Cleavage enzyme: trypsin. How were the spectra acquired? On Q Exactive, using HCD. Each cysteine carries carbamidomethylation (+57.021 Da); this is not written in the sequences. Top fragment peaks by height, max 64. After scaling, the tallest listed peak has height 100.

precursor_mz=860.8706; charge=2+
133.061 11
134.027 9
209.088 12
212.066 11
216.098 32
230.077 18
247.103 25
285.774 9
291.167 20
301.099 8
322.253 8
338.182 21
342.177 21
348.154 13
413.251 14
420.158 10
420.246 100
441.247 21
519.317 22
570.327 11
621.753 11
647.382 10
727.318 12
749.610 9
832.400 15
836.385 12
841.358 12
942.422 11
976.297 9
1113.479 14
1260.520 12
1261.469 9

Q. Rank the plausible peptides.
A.
#1 TVHTCQNTGNM[Oxidation]ITNN	confident, 99%

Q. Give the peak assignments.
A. 133.06 is y1 | 247.10 is y2 | 348.15 is y3 | 338.18 is b3 | 727.32 is b6 | 841.36 is b7 | 942.42 is b8 | 1113.48 is b10 | 1260.52 is b11 | 230.08 is y2-NH3 | 621.75 is b11-H2O²⁺

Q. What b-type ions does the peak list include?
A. b3, b6, b7, b8, b10 and b11.